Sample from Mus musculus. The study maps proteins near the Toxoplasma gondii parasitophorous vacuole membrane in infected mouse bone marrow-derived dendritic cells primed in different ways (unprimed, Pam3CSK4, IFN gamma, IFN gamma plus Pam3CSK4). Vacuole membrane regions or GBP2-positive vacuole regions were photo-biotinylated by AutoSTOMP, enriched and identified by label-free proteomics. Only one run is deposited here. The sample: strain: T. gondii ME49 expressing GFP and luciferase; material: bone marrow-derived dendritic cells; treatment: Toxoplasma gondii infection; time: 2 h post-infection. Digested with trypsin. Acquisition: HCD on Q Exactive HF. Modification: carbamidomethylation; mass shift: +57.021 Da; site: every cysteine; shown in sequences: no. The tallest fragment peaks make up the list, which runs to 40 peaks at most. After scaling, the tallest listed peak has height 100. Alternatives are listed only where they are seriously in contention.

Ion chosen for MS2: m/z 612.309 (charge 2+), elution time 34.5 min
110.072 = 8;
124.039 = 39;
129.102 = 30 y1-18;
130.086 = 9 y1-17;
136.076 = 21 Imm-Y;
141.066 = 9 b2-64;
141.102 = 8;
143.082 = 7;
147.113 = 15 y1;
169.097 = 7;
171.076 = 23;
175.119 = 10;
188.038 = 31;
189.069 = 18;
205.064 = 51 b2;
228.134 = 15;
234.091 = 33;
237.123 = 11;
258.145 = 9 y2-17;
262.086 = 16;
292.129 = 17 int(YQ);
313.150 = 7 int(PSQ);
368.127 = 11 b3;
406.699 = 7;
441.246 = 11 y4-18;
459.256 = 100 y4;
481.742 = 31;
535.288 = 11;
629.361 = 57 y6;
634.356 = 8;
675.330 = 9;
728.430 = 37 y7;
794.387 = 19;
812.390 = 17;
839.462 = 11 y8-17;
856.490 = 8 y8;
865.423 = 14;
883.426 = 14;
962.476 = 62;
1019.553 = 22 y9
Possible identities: {"GM[+15.9949]YQVGLPSQK": "very high"}
Molecular formula: C53H86N14O17S | Matched intensity: 51% | Cleavages seen: 6 of 10 | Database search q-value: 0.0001 | Protein match: UDP-N-acetylhexosamine pyrophosphorylase-like protein 1 (Uap1l1, Q3TW96) | Location: 126-136 | Species: Mus musculus | Neutral mass: 1222.603 Da
Further peaks fit a co-eluting peptide: AGVLAHLEEER (2+, m/z 612.32): 175.119 y1, 228.134 b3, 675.330 y5, 812.390 y6, 883.426 y7